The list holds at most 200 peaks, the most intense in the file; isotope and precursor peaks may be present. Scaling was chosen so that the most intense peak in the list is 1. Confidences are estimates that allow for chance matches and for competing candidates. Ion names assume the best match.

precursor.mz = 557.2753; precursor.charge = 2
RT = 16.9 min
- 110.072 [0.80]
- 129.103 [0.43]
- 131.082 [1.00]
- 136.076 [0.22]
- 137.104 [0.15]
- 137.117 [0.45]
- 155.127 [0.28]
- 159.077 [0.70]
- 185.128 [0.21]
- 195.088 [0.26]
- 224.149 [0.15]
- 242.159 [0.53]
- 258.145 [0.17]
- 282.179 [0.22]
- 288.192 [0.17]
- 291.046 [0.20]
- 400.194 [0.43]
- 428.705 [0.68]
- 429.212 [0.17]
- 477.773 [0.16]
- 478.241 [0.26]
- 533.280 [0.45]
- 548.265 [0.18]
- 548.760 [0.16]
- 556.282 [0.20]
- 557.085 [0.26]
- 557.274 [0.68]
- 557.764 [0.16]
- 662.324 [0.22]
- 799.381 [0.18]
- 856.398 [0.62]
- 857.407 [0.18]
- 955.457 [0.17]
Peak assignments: a2 at 131.08 | imm. H at 110.07 | b2 at 159.08 | y7^2+ at 428.71 | p^2+ at 557.27 | y7 at 856.40 | y2 at 242.16 | y1-H2O at 137.12 | y4 at 533.28 | y6^2+ at 400.19 | y1 at 155.13 | y8^2+ at 478.24 | internal GH at 195.09 | imm. Y at 136.08 | y5 at 662.32 | y6 at 799.38 | p-H2O^2+ at 548.27 | y7 13C at 857.41 | b3 at 258.15 | p-NH3^2+ at 548.76 | y2-H2O at 224.15
Top hit: SAVGHEYQSK[Label:13C(6)15N(2)] (99%)
Monoisotopic mass: 1112.5342 Da
Error: +1.7 ppm
Explained intensity: 77%
Cleavages seen: 7 of 9
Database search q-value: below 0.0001
Neutral mass: 1112.536 Da

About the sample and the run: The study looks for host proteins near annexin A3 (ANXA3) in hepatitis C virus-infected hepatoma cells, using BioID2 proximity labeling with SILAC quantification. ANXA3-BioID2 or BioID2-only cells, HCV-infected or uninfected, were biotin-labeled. The sample: organism: Homo sapiens; hepatitis C virus; strain: Huh7.5; material: cell lysate streptavidin pull-down; extract: biotinylated proteins, streptavidin enrichment, in-gel trypsin digest. Cleavage enzyme: trypsin. Spectra from Q Exactive, fragmentation method HCD.